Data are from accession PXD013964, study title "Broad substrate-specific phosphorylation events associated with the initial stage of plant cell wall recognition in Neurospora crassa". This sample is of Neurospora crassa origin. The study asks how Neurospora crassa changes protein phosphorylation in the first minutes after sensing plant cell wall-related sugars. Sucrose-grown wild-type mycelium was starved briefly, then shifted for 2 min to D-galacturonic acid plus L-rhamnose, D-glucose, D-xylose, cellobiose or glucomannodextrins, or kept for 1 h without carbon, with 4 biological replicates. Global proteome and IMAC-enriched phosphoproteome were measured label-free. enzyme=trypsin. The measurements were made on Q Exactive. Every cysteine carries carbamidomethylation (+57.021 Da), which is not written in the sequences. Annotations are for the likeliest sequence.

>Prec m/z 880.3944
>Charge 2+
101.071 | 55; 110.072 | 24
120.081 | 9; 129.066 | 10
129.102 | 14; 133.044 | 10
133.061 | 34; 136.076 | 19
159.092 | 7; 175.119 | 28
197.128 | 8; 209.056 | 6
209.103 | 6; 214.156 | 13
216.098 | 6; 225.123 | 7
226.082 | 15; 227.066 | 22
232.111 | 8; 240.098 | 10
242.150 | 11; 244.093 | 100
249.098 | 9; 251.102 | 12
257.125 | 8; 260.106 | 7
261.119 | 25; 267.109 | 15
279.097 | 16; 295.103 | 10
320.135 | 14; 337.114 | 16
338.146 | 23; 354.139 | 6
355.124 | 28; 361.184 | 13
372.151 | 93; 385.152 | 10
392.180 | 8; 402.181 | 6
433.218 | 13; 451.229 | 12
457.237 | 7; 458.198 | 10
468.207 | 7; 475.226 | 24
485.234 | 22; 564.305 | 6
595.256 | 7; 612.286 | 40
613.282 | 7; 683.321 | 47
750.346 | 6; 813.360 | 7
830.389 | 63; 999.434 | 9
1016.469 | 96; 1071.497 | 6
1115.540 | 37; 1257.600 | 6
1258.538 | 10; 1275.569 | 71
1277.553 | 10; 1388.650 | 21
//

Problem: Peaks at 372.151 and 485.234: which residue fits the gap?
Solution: Taking the difference yields 113.083, in agreement with leucine or isoleucine (L/I), residue mass 113.084.

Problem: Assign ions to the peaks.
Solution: 101.07 = imm. Q, 110.07 = imm. H, 120.08 = imm. F, 133.04 = imm. C(cam), 159.09 = imm. W, 175.12 = y_1, 209.10 = internal AH, 214.16 = internal QI-CO, 216.10 = a_2, 226.08 = b_2-H2O, 227.07 = b_2-NH3, 232.11 = internal CV-CO, 242.15 = internal QI, 244.09 = b_2, 257.13 = internal QQ, 260.11 = internal CV, 354.14 = b_3-H2O, 355.12 = b_3-NH3, 361.18 = y_3, 372.15 = b_3, 402.18 = internal QIC, 457.24 = a_4, 458.20 = y_4-NH3, 468.21 = b_4-NH3, 475.23 = y_4, 485.23 = b_4, 595.26 = y_5-NH3, 612.29 = y_5, 683.32 = y_6, 750.35 = y_12-NH3(2+), 813.36 = y_7-NH3, 830.39 = y_7, 999.43 = y_8-NH3, 1016.47 = y_8, 1115.54 = y_9, 1258.54 = y_10-NH3, 1275.57 = y_10, 1388.65 = y_11

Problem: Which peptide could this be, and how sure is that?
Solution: DQQICVWFAHNGER (90%)

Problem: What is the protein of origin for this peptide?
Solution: Eukaryotic translation initiation factor 3 subunit I (tif-34, Q7RXH4), residues 31 to 44.

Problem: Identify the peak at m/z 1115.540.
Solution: m/z 1115.540 represents y_9, namely the last 9 residues (VWFAHNGER), charge 1+.